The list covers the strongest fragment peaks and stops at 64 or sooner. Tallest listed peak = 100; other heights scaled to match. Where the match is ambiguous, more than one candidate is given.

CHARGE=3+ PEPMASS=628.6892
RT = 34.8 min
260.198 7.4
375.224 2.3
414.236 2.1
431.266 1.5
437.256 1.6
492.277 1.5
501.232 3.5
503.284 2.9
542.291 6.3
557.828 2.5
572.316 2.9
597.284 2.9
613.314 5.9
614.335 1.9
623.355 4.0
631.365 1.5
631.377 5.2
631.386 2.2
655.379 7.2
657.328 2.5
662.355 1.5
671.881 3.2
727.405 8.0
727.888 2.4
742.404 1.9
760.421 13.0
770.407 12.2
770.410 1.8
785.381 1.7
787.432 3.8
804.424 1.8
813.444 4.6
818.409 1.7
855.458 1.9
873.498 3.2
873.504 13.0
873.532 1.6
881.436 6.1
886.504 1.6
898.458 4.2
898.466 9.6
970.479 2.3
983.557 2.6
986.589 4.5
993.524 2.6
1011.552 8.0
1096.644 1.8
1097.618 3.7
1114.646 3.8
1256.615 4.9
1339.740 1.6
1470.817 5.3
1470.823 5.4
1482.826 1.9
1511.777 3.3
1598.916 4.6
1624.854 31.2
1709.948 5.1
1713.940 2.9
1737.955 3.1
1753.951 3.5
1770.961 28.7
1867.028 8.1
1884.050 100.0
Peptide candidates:
1. LGDKQIDQLIEKQDIK - 0.50
2. LGDKQLDQLIEKQDIK - 0.50
The I/L forms fit the peaks equally well.
Annotated peaks under the best match:
260.198 → y2
375.224 → y3
414.236 → b4
437.256 → y7++
501.232 → internal EKQD
503.284 → y4
542.291 → b5
557.828 → y9++
631.377 → y5
655.379 → b6
671.881 → y11++
727.405 → y12-NH3++
742.404 → y6-H2O
760.421 → y6
770.407 → b7
804.424 → b14-NH3++
873.504 → y7
881.436 → b8-NH3
898.466 → b8
983.557 → a9
986.589 → y8
1011.552 → b9
1096.644 → y9-H2O
1097.618 → y9-NH3
1114.646 → y9
1470.817 → y12
1598.916 → y13
1624.854 → b14
1709.948 → a15
1713.940 → y14
1737.955 → b15
1753.951 → y15-NH3
1770.961 → y15
1884.050 → prec

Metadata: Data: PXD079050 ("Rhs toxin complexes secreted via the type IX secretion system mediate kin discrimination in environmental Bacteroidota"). The sample was prepared from Chryseobacterium nematophagum. Sample details: material: culture supernatant (secreted proteins); genotype: wild type; time: overnight culture; extract: TCA precipitation. Digestion protease: trypsin. The peptides were measured on timsTOF HT.